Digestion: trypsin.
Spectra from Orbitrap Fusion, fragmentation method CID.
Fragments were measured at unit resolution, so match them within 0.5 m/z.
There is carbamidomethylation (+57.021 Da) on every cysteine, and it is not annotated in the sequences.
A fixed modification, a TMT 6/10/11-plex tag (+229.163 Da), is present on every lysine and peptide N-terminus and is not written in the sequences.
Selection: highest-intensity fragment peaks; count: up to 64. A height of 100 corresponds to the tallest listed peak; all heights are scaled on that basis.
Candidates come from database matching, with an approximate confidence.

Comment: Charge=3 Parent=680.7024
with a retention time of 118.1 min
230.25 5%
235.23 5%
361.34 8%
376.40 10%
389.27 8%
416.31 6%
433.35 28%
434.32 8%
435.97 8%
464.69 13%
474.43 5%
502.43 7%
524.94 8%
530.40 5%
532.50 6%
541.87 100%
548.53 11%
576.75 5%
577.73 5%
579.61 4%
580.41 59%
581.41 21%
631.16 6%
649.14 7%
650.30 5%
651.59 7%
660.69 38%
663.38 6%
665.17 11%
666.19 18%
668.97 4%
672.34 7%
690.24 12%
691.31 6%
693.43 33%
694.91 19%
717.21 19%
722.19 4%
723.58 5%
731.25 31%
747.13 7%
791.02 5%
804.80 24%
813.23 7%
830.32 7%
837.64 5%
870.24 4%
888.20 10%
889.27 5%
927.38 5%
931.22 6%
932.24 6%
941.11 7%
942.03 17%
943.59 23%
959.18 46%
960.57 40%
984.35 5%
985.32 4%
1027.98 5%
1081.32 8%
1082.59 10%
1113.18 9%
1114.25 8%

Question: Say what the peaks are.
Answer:
376.40 → y1
433.35 → y2
580.41 → y3
693.43 → y4
830.32 → y5
927.38 → y6
464.69 → y6^2
1081.32 → y8
361.34 → y8^3
576.75 → y9^2
530.40 → b2
690.24 → b3
888.20 → b5
959.18 → b6
731.25 → b11^2
804.80 → b12^2
672.34 → b3-H2O
870.24 → b5-H2O
548.53 → b8-H2O^2
665.17 → b10-H2O^2
434.32 → y2 13C
581.41 → y3 13C
691.31 → b3 13C
889.27 → b5 13C

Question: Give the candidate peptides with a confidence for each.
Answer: WNCPTAPGPHLFGK 0.99

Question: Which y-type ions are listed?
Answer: y1, y2, y3, y4, y5, y6, y8 and y9.